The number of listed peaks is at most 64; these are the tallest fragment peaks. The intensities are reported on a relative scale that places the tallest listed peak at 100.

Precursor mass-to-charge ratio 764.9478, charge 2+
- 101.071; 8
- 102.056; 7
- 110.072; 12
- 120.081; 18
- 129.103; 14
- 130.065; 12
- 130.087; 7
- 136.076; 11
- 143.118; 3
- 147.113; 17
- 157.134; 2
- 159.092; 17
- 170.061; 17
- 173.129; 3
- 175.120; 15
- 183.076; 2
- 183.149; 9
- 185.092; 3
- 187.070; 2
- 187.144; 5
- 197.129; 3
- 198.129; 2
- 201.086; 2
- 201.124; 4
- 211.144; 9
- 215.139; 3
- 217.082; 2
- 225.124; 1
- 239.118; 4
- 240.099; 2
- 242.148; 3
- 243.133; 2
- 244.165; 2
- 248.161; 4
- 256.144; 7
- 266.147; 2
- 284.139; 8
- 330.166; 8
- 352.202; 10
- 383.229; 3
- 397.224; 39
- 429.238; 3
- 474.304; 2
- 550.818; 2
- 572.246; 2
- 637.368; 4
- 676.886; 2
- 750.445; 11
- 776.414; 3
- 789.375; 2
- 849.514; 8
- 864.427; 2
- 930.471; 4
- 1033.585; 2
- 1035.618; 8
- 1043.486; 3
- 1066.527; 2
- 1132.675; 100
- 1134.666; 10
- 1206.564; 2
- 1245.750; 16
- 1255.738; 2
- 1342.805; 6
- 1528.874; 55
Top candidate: WPLPSVVLYSIVR
Confidence: 0.99
Not ruled out: none close
Mods: none; Chemical formula: C75H117N17O17; Cleavages seen: 9 of 12; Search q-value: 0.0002; Neutral mass: 1527.881 Da
What each peak is:
- 101.071; 8 unknown
- 102.056; 7 unknown
- 110.072; 12 unknown
- 120.081; 18 unknown
- 129.103; 14 unknown
- 130.065; 12 unknown
- 130.087; 7 unknown
- 136.076; 11 imm. Y
- 143.118; 3 unknown
- 147.113; 17 unknown
- 157.134; 2 unknown
- 159.092; 17 imm. W
- 170.061; 17 unknown
- 173.129; 3 int SI-CO
- 175.120; 15 y1
- 183.076; 2 unknown
- 183.149; 9 int PL-CO
- 185.092; 3 int PS
- 187.070; 2 unknown
- 187.144; 5 unknown
- 197.129; 3 unknown
- 198.129; 2 unknown
- 201.086; 2 unknown
- 201.124; 4 int SI
- 211.144; 9 int PL
- 215.139; 3 unknown
- 217.082; 2 unknown
- 225.124; 1 unknown
- 239.118; 4 unknown
- 240.099; 2 unknown
- 242.148; 3 unknown
- 243.133; 2 unknown
- 244.165; 2 unknown
- 248.161; 4 unknown
- 256.144; 7 a2
- 266.147; 2 unknown
- 284.139; 8 b2
- 330.166; 8 unknown
- 352.202; 10 unknown
- 383.229; 3 int PSVV
- 397.224; 39 b3
- 429.238; 3 unknown
- 474.304; 2 y4
- 550.818; 2 unknown
- 572.246; 2 unknown
- 637.368; 4 y5
- 676.886; 2 unknown
- 750.445; 11 y6
- 776.414; 3 unknown
- 789.375; 2 unknown
- 849.514; 8 y7
- 864.427; 2 unknown
- 930.471; 4 unknown
- 1033.585; 2 unknown
- 1035.618; 8 y9
- 1043.486; 3 unknown
- 1066.527; 2 unknown
- 1132.675; 100 y10
- 1134.666; 10 unknown
- 1206.564; 2 unknown
- 1245.750; 16 y11
- 1255.738; 2 unknown
- 1342.805; 6 y12
- 1528.874; 55 unknown

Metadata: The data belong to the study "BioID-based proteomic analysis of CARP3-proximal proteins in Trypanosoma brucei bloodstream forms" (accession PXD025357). The sample was taken from Trypanosoma brucei. The sample: material: cells; time: bloodstream form. The digesting enzyme was trypsin. The spectra were recorded on Q Exactive. The software merged each recognised isotope cluster into one peak at charge 1.